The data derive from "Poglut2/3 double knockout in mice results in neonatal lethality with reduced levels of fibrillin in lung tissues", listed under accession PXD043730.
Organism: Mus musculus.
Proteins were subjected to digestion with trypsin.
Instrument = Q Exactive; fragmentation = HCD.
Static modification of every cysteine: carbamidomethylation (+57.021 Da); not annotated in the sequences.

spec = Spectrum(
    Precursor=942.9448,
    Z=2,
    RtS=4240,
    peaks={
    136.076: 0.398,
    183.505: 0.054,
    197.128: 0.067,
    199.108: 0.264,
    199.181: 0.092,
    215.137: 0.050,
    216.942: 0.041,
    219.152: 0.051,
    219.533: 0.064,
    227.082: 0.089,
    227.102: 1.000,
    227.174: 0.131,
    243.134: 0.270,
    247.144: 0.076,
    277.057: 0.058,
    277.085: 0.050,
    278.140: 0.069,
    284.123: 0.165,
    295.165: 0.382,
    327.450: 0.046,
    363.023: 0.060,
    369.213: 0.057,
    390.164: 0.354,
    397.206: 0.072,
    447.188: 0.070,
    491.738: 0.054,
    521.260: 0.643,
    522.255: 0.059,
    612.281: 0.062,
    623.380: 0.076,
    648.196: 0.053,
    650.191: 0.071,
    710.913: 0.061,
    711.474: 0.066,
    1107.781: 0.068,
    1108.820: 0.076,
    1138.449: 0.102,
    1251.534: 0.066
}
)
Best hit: VFIMDNCEELIPEYL, very likely, 85%
Theoretical neutral mass: 1883.8685 Da | Error: +3.5 ppm | Matched intensity: 38% | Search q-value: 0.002 | Residues whose order the peaks leave open: V1-F2, I3-E9, P12-E13, Y14-L15
Fragment ions:
136.076 immonium Y
219.152 a2
247.144 b2
295.165 y2
390.164 PEY internal
521.260 y4
1138.449 b9
1251.534 b10